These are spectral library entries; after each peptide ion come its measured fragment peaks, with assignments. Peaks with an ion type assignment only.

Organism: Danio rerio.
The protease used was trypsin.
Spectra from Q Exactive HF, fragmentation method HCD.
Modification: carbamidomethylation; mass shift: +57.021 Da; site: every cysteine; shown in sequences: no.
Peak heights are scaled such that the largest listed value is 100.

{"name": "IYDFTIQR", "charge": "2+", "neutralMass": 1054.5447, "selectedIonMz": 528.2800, "m_z": [120.081,136.076,175.119,215.139,249.160,277.154,279.098,286.150,303.178,392.181,517.312,664.379,762.373,779.407,942.470], "rel_int": [15.2,64.0,12.5,5.0,51.6,7.2,4.1,6.2,4.0,5.7,17.4,37.4,4.6,100.0,47.5], "ion": ["F immonium","Y immonium","y1","internal-TI","a2","b2","internal-YD","y2-NH3","y2","b3","y4","y5","y6-NH3","y6","y7"]}
How sure: very strong, 99%

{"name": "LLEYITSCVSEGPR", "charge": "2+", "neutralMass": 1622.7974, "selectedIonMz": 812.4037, "m_z": [136.076,175.119,199.181,227.176,293.114,329.194,356.220,406.199,491.290,519.283,545.274,804.371,891.405,992.448,1105.533,1268.590,1397.636], "rel_int": [20.1,18.7,40.2,46.5,11.1,14.3,27.2,11.9,12.4,16.0,12.1,19.3,37.6,100.0,37.7,26.1,19.6], "ion": ["Y immonium","y1","a2","b2","internal-EY","y3","b3","internal-LEY","a4","b4","y5","y7","y8","y9","y10","y11","y12"]}
How sure: very strong, 99%

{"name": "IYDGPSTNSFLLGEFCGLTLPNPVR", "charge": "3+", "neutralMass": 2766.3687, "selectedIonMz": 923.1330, "m_z": [120.081,133.043,136.076,171.113,175.119,187.072,197.129,249.159,300.158,308.106,371.239,582.337,695.425,796.472,909.548,966.577,1064.474,1082.474,1126.605,1177.542,1178.551,1195.571,1273.671,1290.634,1308.657,1494.697], "rel_int": [54.2,6.4,17.7,6.6,19.7,9.4,7.4,6.7,5.9,6.5,9.1,100.0,32.0,63.0,8.8,48.1,7.9,15.1,31.4,6.3,8.7,16.4,18.9,6.7,7.5,7.7], "ion": ["F immonium","C(cam) immonium","Y immonium","internal-LG","y1","internal-GE","internal-PV","a2","internal-LGE","internal-FC","y3","y5","y6","y7","y8","y9","b10-H2O","b10","y10","b11-H2O","b11-NH3","b11","y11","b12-H2O","b12","b14"]}
How sure: very strong, 99%

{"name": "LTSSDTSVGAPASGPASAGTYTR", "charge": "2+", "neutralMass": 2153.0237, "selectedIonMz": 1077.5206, "m_z": [175.119,215.139,276.168,284.161,304.114,371.192,391.146,439.230,486.220,504.231,540.279,587.269,597.301,605.279,618.304,668.338,674.301,692.310,755.364,773.369,791.380,830.392,848.397,883.417,901.428,919.440,923.461,980.482,1067.513,1138.552,1217.591,1235.604,1306.642,1363.663,1462.732,1549.763,1650.809], "rel_int": [1.8,2.4,1.6,1.6,1.5,1.4,4.7,2.1,2.1,3.3,1.4,2.7,5.6,2.8,3.2,4.6,4.0,2.1,8.6,6.1,2.4,2.5,2.1,4.9,6.8,4.7,6.5,11.7,10.9,3.3,2.9,100.0,11.0,55.6,9.7,8.5,3.0], "ion": ["y1","b2","y2","b3-H2O","internal-SDT","b4-H2O","internal-TSSD","y3","b5-H2O","b5","y4","b6-H2O","y5","b6","y13^2+","y6","b7-H2O","b7","y7","b8-H2O","b8","b9-H2O","b9","y19^2+","b10-H2O","b10","y9","y10","y11","y12","y13-H2O","y13","y14","y15","y16","y17","y18"]}
How sure: very strong, 99%

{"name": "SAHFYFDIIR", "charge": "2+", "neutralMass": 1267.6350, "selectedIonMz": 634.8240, "m_z": [110.072,120.081,136.076,175.120,201.123,209.104,229.118,257.139,278.126,285.134,296.136,401.286,415.207,443.204,516.316,555.791,663.379,826.448,868.364,973.515], "rel_int": [100.0,30.2,29.8,25.7,15.8,7.1,10.3,16.2,26.6,22.1,63.0,19.3,7.2,12.8,6.7,45.2,17.0,71.6,7.6,87.1], "ion": ["H immonium","F immonium","Y immonium","y1","internal-DI-CO","internal-AH","internal-DI","internal-HF-CO","b3-H2O","internal-HF","b3","y3","a4","b4","y4","y8^2+","y5","y6","b7","y7"]}
How sure: very strong, 99%